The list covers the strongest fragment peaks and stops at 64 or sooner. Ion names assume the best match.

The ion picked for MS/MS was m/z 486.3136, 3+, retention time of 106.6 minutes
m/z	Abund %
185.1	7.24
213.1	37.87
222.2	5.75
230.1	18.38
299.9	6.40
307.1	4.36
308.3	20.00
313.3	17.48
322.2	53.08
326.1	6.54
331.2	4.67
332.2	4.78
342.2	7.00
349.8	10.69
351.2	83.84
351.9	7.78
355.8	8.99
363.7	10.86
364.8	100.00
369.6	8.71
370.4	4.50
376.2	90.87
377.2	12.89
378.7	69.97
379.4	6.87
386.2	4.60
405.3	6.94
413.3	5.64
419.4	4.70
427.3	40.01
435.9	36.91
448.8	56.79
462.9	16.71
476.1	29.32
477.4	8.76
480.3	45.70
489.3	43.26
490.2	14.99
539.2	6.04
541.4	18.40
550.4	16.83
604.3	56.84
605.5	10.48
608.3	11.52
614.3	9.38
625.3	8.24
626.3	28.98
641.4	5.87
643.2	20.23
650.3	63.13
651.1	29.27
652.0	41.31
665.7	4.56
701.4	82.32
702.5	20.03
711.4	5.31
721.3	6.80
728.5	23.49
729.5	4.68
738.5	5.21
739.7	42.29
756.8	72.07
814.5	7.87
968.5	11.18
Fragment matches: b2++ (222.2), b4-H2O++ (313.3), b4++ (322.2), y4-H2O++ (342.2), y4++ (351.2), b5-H2O++ (369.6), y1+ (376.2), y1+ iso1 (377.2), b5++ (378.7), b1+ (386.2), b6++ (427.3), p-H2O+++ (480.3), y2+ (489.3), y2+ iso1 (490.2), b3-NH3+ (539.2), b8++ (541.4), y3+ (604.3), y3+ iso1 (605.5), b4-NH3+ (626.3), y4+ (701.4), y4+ iso1 (702.5), b5-H2O+ (738.5), y5+ (814.5), b7+ (968.5)
Best match: [+229.1629]-RGLSLPDIK[+229.1629] [0.99]
Mods: a TMT 6/10/11-plex tag on the N-terminus and a TMT 6/10/11-plex tag on K9
Calculated monoisotopic mass: 1455.9179 Da
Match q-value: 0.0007
Stretches of unproven order: L3-S4

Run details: The study's record names Homo sapiens and Mus musculus. Sample conditions: material: hippocampus; tmt channels: Ubqln2 knockout and wild type littermates mixed; method: TMT10-plex SPS-MS3, Orbitrap Fusion; fraction: 3. Protein cleavage by trypsin. The peptide ions were fragmented by CID. Fragments were measured at unit resolution, so match them within 0.5 m/z.